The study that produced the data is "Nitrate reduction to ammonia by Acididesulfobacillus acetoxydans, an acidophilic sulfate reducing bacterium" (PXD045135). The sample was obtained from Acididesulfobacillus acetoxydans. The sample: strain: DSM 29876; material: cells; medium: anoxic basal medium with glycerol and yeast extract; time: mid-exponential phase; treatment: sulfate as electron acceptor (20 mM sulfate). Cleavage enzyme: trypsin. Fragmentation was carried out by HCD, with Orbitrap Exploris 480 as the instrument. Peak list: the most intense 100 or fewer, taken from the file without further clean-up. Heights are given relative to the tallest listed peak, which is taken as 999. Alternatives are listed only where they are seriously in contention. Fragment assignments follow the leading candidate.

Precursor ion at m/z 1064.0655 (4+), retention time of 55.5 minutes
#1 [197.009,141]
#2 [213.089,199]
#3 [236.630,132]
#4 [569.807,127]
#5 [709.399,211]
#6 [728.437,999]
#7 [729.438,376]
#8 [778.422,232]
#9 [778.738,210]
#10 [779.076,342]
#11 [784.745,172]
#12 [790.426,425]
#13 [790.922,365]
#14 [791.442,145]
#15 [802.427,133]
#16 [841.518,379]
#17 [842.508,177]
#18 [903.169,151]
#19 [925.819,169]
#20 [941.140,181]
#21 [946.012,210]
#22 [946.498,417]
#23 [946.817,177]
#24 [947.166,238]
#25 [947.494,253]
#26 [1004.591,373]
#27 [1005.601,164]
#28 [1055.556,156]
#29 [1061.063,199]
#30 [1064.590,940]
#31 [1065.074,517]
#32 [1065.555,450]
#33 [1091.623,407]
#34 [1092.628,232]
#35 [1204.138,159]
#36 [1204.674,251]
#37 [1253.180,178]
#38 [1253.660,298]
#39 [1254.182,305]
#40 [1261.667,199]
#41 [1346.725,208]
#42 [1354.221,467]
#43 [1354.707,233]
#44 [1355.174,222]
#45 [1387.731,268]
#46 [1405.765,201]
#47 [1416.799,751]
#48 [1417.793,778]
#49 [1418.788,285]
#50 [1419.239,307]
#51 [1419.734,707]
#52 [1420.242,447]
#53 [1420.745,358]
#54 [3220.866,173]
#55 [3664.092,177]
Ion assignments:
213.089 → int(PD)
728.437 → y6
729.438 → y6 13C
779.076 → b20+++
790.426 → b13++
790.922 → b13++ 13C
841.518 → y7
946.012 → b16++
946.498 → b25+++
1004.591 → y8
1005.601 → y8 13C
1061.063 → b18++
1091.623 → y9
1092.628 → y9 13C
1253.180 → b22++
1416.799 → y12
1417.793 → y12 13C
1418.788 → y12 13C2
1419.239 → b25++
1419.734 → b25++ 13C
1420.242 → b25++ 13C2
1420.745 → b25++ 13C3
Sequences that fit:
* RRPEPKPNSEQFIPVDMVITAVGQM[+15.9949]PDLSYLPLTLER | 90%
Formula: C189H306N50O57S2 | Precursor mass error: +7.2 ppm | Share of listed intensity explained: 52% | Cleavages seen: 10 of 36 | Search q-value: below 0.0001 | From protein: Dihydroprymidine dehydrogenase domain II, 4Fe-4S cluster (DEACI_4127, A0A8S0WRH5) | Location: 470-506 | Organism: Acididesulfobacillus acetoxydans | Precursor neutral mass: 4252.233 Da | Order not fixed by the main ion series: R1-I13, P14-D16, M17-V18, I19-T20, A21-V22, G23-M25, P26-L28, P32-R37